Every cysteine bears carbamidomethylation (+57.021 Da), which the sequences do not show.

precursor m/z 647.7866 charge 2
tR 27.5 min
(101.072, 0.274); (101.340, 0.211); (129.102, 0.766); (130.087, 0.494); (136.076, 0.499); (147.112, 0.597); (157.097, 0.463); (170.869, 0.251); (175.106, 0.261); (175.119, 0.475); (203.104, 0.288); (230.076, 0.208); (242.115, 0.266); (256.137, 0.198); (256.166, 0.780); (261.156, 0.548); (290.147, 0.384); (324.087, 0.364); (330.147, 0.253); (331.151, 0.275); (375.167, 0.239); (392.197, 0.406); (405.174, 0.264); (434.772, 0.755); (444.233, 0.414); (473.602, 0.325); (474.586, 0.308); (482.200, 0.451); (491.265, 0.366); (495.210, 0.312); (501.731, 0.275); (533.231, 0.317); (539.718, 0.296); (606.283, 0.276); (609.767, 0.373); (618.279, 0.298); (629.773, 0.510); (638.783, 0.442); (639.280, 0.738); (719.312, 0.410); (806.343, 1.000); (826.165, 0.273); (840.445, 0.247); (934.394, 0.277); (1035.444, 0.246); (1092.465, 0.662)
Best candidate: TTGTQSWQDDR (confident)
Modifications: none
Backbone bonds with an ion: 9 of 10
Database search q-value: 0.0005
Measured neutral mass: 1293.559 Da
Fragment ions:
806.34: y6
639.28: precursor-NH3(2+)
1092.47: y9
175.12: y1
638.78: precursor-H2O(2+)
719.31: y5
290.15: y2
533.23: y4
203.10: b2
934.39: y7
101.07: immonium Q
242.12: b3-H2O
405.17: y3
175.11: a2
1035.44: y8

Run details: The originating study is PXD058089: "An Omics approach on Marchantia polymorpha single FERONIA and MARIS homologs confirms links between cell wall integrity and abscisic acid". Organism(s): Marchantia polymorpha. Sample conditions: run type: fraction series; material: thallus with rhizoids; pooled conditions: Tak-1, Tak-2, Mpfer-1, Mpmri-1; extract: strong cation exchange fractionation; fraction: SCX fraction 5. The protease here was trypsin. Data were collected with HCD fragmentation on Q Exactive Plus.